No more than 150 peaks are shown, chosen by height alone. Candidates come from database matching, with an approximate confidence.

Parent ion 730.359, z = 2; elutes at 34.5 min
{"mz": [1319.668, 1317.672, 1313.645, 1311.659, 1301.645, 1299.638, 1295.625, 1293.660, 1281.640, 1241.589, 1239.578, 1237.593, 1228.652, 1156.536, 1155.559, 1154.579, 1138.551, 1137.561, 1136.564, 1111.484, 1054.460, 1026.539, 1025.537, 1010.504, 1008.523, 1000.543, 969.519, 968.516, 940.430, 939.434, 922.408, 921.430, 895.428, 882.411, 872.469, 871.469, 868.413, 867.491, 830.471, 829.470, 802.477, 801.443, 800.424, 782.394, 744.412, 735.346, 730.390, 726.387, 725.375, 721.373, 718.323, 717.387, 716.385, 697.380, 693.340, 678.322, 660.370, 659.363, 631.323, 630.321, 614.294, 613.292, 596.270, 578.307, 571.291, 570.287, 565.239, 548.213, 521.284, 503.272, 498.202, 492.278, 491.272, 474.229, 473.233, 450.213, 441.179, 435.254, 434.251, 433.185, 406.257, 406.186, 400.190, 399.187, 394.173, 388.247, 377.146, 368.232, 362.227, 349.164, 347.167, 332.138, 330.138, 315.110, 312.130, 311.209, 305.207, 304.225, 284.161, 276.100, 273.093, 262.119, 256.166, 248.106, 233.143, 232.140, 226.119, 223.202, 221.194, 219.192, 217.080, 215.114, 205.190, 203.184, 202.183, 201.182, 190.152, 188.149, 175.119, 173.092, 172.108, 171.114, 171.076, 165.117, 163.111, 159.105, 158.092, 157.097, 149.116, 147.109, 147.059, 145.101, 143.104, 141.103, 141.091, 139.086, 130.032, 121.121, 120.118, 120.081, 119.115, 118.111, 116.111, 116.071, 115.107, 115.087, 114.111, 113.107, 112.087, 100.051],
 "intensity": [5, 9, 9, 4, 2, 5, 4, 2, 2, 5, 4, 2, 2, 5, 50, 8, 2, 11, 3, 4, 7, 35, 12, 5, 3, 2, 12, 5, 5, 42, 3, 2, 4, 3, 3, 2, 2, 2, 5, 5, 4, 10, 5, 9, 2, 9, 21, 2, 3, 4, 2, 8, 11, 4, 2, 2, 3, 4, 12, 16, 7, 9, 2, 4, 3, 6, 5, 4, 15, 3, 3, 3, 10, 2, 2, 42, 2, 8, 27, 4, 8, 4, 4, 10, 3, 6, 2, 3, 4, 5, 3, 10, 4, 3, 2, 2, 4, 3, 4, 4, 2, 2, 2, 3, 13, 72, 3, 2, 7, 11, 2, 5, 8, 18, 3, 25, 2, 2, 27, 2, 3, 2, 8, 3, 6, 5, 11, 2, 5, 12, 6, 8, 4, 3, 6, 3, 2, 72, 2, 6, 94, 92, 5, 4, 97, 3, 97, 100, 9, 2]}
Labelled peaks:
y_1: 175.12
y_2: 349.16
y_3: 450.21
y_4: 565.24
y_5: 678.32
y_6: 735.35
y_7: 882.41
y_8: 939.43
y_9: 1054.46
b_1: 406.26
b_2: 521.28
b_3: 578.31
b_4: 725.38
b_5: 782.39
b_7: 1010.50
y_1-NH3: 158.09
y_2-NH3: 332.14
y_3-NH3: 433.19
y_4-NH3: 548.21
y_6-NH3: 718.32
y_8-H2O: 921.43
y_8-NH3: 922.41
b_2-H2O: 503.27
a_4: 697.38
internal GFG: 262.12
internal DGFG: 377.15
Imm-R-NH3: 112.09
reporter ion: 113.11
reporter ion: 114.11
reporter ion: 115.11
reporter ion: 116.11
reporter ion: 118.11
reporter ion: 119.12
reporter ion: 120.12
reporter ion: 121.12
y_8 13C: 940.43
Sequence: [+304.2054]-TDGFGIDTC[+71.0371]R
Reliability: good
Mods: an iTRAQ 8-plex tag on the N-terminus and propionamide on C9
Matched intensity: 52%
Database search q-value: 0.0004
Neutral mass: 1458.703 Da

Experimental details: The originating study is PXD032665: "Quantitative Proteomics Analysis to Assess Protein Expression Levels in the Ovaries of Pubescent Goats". In terms of species, the sample is from Capra hircus. Conditions of this sample: strain: Anhui white goat; material: ovary; itraq mix: prepubertal and pubertal ovaries. Cleaved with trypsin. Run on Q Exactive HF.